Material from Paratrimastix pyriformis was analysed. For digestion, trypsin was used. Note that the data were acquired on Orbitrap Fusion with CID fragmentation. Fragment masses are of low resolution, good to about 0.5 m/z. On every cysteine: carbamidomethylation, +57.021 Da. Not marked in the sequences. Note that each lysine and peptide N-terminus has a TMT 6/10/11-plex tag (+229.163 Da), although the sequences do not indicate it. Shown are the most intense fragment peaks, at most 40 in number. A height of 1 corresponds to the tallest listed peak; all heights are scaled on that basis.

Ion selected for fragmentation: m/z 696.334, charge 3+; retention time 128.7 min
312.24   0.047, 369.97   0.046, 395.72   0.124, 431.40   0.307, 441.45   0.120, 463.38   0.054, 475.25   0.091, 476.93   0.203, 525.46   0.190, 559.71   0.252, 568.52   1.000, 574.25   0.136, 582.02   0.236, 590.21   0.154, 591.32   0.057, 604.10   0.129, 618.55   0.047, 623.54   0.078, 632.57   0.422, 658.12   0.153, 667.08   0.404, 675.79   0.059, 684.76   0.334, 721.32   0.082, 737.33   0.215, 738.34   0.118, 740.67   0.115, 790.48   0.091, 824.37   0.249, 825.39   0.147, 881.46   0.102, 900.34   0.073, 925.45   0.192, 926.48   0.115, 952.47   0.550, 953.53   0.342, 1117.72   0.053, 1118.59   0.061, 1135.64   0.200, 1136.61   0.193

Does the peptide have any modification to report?
No modification to report.

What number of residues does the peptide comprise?
15 residues in total.

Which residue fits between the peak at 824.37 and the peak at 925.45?
Observed 101.08, residue mass 101.05, matched to threonine (T).

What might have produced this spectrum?
1. NTEFCAPLTSFDWNR, probability 99%

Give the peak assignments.
441.45: b(5)(2+); 463.38: y(7)(2+); 475.25: y(3); 476.93: b(6)(2+); 525.46: b(7)(2+); 568.52: y(9)(2+); 574.25: b(3); 582.02: b(8)(2+); 590.21: y(4); 591.32: y(4) 13C; 604.10: y(10)(2+); 623.54: b(9)-H2O(2+); 632.57: b(9)(2+); 667.08: b(10)-H2O(2+); 675.79: b(10)(2+); 721.32: b(4); 737.33: y(5); 738.34: y(5) 13C; 824.37: y(6); 825.39: y(6) 13C; 881.46: b(5); 925.45: y(7); 926.48: y(7) 13C; 952.47: b(6); 953.53: b(6) 13C; 1118.59: y(9)-NH3; 1135.64: y(9)

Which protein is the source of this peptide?
WD40 repeat protein (PAPYR_5930, A0ABQ8UIX0), residues 187 to 201.

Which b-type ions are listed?
b3, b4, b5, b6, b7, b8, b9 and b10.

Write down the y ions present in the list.
y3, y4, y5, y6, y7, y9 and y10.

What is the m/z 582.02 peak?
Assignment for m/z 582.02: b(8)(2+), i.e. the first 8 residues (NTEFCAPL), charge 2+.